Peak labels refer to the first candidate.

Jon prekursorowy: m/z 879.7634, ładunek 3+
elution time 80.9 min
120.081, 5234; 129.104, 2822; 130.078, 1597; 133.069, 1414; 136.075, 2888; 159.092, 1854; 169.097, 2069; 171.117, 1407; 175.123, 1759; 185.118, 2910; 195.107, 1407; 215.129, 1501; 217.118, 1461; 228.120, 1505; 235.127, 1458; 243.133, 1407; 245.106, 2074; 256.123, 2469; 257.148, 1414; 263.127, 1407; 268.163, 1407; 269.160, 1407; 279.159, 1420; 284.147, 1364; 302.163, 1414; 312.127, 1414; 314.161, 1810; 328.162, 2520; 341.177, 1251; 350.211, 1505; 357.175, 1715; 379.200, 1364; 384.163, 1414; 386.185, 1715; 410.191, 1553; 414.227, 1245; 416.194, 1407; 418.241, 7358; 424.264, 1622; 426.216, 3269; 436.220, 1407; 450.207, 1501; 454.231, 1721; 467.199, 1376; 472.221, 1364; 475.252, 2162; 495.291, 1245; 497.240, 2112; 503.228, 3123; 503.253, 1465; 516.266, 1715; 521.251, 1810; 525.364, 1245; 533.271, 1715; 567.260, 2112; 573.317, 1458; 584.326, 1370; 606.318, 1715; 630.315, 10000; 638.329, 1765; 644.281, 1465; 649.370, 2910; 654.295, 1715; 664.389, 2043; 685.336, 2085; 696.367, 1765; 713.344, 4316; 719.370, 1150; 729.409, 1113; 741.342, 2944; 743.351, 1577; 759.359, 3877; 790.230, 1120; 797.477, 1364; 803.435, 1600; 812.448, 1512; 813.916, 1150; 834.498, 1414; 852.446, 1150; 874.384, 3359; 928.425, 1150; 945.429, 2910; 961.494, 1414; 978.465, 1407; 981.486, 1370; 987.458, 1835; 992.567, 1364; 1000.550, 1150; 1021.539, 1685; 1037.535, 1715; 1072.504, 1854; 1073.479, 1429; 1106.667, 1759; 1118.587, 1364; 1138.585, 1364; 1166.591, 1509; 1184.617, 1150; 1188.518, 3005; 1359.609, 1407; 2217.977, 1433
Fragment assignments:
418.241 y4
533.271 y5 +D
630.315 y6 +P
759.359 y7 +E
874.384 y8 +D
945.429 y9 +A
1073.479 y10 +Q
1188.518 y11 +D
503.228 b5
1037.535 b11
1166.591 b12 +E
741.342 y7-H2O
1138.585 a12
268.163 internal-IPG
357.175 internal-LDQ
416.194 internal-PFGN
454.231 internal-PGLGE
120.081 Imm-F
Proposed peptides:
1) SPFGNPIPGLGEIGLDQADEPDSGVR [90%]
Mods: none; Elemental formula: C114H177N31O41; Calculated monoisotopic mass: 2636.2718 Da; Mass error: -1.3 ppm; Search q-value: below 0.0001; From protein: Diphtheria toxin repressor (dtxR, Q8NP95); Protein positions: 126-151; Protein's organism: Corynebacterium glutamicum; Observed mass: 2636.268 Da; Order taken from the database: S1-N5, P6-G11, I13-L15, S23-R26

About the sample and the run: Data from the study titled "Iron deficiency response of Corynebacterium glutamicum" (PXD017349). The sample originates from Corynebacterium glutamicum ATCC 13032. Protein cleavage by trypsin. Recorded on TripleTOF 6600.